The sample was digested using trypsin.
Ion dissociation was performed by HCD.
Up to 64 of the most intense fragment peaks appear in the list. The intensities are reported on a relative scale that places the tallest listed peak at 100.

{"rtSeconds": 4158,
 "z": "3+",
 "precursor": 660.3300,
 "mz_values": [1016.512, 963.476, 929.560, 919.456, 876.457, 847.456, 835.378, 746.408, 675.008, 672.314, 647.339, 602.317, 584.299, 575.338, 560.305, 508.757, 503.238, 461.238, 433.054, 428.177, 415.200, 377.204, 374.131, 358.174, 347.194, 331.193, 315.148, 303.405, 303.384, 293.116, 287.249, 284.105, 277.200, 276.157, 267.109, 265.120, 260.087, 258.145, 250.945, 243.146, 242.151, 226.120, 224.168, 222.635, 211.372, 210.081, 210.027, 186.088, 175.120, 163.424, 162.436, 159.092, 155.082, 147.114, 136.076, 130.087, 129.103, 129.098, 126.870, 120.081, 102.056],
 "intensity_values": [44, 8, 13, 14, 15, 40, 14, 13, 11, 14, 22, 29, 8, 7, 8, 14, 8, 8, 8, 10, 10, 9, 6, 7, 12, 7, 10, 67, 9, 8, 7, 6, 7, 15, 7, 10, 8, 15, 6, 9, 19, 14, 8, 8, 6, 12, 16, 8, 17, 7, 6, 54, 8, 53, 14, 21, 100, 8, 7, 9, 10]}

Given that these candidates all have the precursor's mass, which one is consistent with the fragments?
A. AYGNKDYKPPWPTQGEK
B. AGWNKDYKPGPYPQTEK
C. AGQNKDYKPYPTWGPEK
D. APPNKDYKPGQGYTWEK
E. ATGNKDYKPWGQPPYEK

AGWNKDYKPGPYPQTEK, labeled B. Ion types: b and y; matched: 3 for A, 11 for B, 2 for C, 2 for D and 2 for E.

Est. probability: 99%
Peak assignments: 129.103 y1-H2O, 159.092 W immonium, 147.114 y1, 1016.512 y9, 602.317 y5, 130.087 y1-NH3, 258.145 y2-H2O, 276.157 y2, 919.456 y8, 136.076 Y immonium, 672.314 b6, 835.378 b7, 508.757 y9++, 102.056 E immonium, 415.200 int. PGPY, 315.148 b3, 377.204 y3, 963.476 b8, 358.174 int. NKD